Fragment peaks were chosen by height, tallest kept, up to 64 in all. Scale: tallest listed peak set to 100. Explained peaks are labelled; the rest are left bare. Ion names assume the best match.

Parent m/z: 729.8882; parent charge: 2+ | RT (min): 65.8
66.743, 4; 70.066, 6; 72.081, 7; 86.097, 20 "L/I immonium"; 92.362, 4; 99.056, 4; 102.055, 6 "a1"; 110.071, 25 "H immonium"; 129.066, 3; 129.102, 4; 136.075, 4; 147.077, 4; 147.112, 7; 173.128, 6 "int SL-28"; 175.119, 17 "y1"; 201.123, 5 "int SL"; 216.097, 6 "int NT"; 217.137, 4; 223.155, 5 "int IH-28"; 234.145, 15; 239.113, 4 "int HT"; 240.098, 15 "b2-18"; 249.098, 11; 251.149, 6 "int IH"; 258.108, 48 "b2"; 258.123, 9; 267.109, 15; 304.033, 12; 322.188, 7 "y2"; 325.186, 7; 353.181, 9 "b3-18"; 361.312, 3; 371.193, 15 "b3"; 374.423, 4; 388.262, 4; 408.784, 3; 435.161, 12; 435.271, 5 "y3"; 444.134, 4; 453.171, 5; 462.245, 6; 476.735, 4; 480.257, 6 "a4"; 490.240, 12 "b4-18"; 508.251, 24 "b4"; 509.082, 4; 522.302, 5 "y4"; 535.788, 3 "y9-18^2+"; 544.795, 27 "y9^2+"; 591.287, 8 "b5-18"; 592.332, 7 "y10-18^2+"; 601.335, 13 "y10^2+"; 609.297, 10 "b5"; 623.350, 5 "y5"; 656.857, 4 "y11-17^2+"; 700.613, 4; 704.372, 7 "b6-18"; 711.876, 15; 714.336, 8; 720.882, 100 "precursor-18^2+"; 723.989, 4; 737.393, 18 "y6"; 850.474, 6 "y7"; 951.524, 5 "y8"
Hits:
1. EQIHTINTSLFR [99%]
Modifications: none | Molecular formula: C64H103N19O20 | Calculated monoisotopic mass: 1457.7627 Da | Precursor mass error: -0.6 ppm | Protein: 6-phosphogluconolactonase (CNAG_02133, J9VQJ2) | Protein's organism: Cryptococcus neoformans | Neutral mass: 1457.762 Da

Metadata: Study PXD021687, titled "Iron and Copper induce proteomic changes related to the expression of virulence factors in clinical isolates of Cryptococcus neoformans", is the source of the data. The biological source of the sample is Cryptococcus neoformans VNI. Sample conditions: strain: clinical isolate 2807 (VNI); material: cytoplasmic protein extract of yeast cells; medium: minimal medium. Peptides were generated by digestion with trypsin. Acquisition instrument: Q Exactive HF.